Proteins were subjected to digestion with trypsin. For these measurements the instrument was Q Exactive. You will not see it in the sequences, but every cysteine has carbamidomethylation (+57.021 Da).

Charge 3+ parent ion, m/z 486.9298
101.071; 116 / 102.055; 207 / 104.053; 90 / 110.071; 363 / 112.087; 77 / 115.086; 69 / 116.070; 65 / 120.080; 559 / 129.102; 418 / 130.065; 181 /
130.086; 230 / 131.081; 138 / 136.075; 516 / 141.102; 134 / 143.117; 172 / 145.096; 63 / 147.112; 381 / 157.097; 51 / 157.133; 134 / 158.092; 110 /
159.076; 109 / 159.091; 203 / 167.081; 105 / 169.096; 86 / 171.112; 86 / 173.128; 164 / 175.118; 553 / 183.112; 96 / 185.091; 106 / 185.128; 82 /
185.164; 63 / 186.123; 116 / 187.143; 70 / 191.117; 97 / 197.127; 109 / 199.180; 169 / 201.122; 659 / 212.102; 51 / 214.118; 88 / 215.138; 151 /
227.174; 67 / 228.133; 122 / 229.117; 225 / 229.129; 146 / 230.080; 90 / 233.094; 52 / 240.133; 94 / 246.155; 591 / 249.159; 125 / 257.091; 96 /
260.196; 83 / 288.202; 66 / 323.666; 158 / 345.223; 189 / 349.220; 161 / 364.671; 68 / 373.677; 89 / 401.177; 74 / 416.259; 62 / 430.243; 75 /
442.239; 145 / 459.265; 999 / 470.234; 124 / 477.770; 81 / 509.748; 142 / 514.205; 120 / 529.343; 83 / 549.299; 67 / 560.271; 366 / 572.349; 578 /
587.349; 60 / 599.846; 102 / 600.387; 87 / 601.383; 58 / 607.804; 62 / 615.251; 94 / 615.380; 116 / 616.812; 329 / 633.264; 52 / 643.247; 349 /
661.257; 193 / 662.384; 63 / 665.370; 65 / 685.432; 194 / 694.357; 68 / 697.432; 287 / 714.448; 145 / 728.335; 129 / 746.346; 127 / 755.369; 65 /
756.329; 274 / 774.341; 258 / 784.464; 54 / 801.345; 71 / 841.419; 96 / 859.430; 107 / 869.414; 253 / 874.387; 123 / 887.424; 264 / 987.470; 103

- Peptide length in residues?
  The peptide is 12 residues long.

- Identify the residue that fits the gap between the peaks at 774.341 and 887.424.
  Spacing 113.083 -> leucine or isoleucine (L/I), residue mass 113.084.

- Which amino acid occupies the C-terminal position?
  Arginine, i.e. R.

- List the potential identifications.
    EMDREILINVAR: 0.99

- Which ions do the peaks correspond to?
  102.055,a1
104.053,immonium M
112.087,immonium R-NH3
158.092,y1-NH3
175.118,y1
229.129,y2-NH3
233.094,a2
246.155,y2
345.223,y3
401.177,DRE internal
442.239,y4-NH3
459.265,y4
514.205,b4-H2O
572.349,y5
599.846,y10 2+
633.264,a5
643.247,b5-H2O
661.257,b5
665.370,y11 2+
685.432,y6
746.346,a6
756.329,b6-H2O
774.341,b6
859.430,a7
869.414,b7-H2O
887.424,b7